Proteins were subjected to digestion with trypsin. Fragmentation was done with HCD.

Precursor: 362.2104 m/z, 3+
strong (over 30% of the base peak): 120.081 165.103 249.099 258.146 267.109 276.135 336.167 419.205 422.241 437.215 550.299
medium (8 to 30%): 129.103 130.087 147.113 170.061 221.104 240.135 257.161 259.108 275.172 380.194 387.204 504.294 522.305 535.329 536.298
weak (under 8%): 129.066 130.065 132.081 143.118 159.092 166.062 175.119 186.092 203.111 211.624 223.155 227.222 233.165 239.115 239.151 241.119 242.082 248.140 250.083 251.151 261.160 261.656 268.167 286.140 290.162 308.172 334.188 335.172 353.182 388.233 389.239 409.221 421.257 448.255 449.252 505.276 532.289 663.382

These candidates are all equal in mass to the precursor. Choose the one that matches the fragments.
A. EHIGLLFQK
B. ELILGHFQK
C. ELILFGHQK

Chosen: A (EHIGLLFQK). Matched fragment ions of the b and y series: 11 for A, 5 for B and 2 for C.

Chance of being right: 0.99
Ions assigned:
| m/z | ion |
|---|---|
| 120.081 | immonium F |
| 129.103 | y(1)-H2O |
| 130.087 | y(1)-NH3 |
| 147.113 | y(1) |
| 203.111 | y(3)-NH3++ |
| 211.624 | y(3)++ |
| 223.155 | int(HI-CO) |
| 233.165 | int(LF-CO) |
| 239.115 | a(2) |
| 248.140 | int(FQ-CO) |
| 249.099 | b(2)-H2O |
| 251.151 | int(HI) |
| 257.161 | y(2)-H2O |
| 258.146 | y(2)-NH3 |
| 261.160 | int(LF) |
| 267.109 | b(2) |
| 268.167 | y(4)++ |
| 275.172 | y(2) |
| 276.135 | int(FQ) |
| 308.172 | int(HIG) |
| 380.194 | b(3) |
| 409.221 | a(4) |
| 419.205 | b(4)-H2O |
| 421.257 | int(HIGL) |
| 422.241 | y(3) |
| 437.215 | b(4) |
| 522.305 | a(5) |
| 532.289 | b(5)-H2O |
| 535.329 | y(4) |
| 550.299 | b(5) |
| 663.382 | b(6) |